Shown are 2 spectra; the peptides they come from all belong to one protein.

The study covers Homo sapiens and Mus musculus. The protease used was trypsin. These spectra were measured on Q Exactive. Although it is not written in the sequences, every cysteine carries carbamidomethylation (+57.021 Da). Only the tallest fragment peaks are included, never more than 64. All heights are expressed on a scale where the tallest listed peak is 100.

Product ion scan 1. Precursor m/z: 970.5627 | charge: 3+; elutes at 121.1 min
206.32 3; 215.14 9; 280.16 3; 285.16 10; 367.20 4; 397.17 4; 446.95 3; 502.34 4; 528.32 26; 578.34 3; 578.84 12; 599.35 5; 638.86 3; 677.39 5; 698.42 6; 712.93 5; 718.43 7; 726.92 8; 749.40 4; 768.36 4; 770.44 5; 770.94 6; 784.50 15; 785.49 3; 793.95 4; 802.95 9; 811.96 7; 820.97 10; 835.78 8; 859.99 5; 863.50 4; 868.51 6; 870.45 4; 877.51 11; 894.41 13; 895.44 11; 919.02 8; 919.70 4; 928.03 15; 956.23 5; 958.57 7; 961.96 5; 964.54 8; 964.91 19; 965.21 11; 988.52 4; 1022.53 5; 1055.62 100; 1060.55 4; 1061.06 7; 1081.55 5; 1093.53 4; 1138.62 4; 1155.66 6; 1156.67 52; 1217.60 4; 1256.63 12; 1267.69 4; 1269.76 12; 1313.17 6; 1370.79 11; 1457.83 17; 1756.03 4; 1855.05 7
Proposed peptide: TLLDRVKLESPTVSTLTPSSPGKLLTR (confidence 99%)
Peaks accounted for: [(215.14, "b2"), (502.34, "y4"), (528.32, "y10^2+"), (578.34, "b10^2+"), (578.84, "y11^2+"), (599.35, "b5"), (677.39, "b12^2+"), (698.42, "b6"), (726.92, "b13^2+"), (770.44, "b14^2+"), (770.94, "b14^2+ isotope"), (784.50, "y7"), (811.96, "b15-H2O^2+"), (820.97, "b15^2+"), (868.51, "b16-H2O^2+"), (877.51, "b16^2+"), (919.02, "b17-H2O^2+"), (928.03, "b17^2+"), (958.57, "y9"), (1055.62, "y10"), (1155.66, "b10"), (1156.67, "y11"), (1269.76, "y12"), (1370.79, "y13"), (1457.83, "y14"), (1855.05, "b17")]

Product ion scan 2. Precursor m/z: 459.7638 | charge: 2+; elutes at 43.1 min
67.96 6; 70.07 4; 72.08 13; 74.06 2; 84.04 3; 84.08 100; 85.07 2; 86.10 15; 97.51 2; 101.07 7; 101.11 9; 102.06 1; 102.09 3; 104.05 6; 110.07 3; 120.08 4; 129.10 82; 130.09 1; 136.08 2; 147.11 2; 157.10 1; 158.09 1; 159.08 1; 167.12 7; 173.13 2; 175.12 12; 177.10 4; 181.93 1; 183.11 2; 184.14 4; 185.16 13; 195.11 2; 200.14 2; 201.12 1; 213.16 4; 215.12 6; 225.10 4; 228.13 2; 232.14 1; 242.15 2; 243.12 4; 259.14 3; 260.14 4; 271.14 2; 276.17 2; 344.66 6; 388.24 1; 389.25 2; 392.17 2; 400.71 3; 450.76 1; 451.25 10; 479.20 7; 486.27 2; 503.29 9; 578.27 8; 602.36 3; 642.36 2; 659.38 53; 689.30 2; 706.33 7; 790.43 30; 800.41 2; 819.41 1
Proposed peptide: KMGVNLTR (confidence 99%)
Peaks accounted for: [(72.08, "Imm-V"), (74.06, "Imm-T"), (84.08, "Imm-K-NH3"), (86.10, "Imm-L/I"), (101.11, "a1"), (104.05, "Imm-M"), (158.09, "y1-NH3"), (175.12, "y1"), (243.12, "b2-NH3"), (259.14, "y2-NH3"), (260.14, "b2"), (271.14, "internal GVN"), (276.17, "y2"), (389.25, "y3"), (450.76, "parent-H2O^2+"), (451.25, "parent-NH3^2+"), (486.27, "y4-NH3"), (503.29, "y4"), (602.36, "y5"), (642.36, "y6-NH3"), (659.38, "y6"), (790.43, "y7")]
Probable second peptide in the scan: VLQVSCGR [z=2] - b2 213.16, y2 232.14, y3 392.17, y4 479.20, y5 578.27, y6 706.33

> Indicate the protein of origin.
Pyrroline-5-carboxylate reductase 2 (PYCR2, Q96C36, Homo sapiens).

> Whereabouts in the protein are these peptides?
KMGVNLTR (47-54), TLLDRVKLESPTVSTLTPSSPGKLLTR (285-311).

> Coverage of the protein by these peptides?
Of 320 residues, they cover 35 (11%).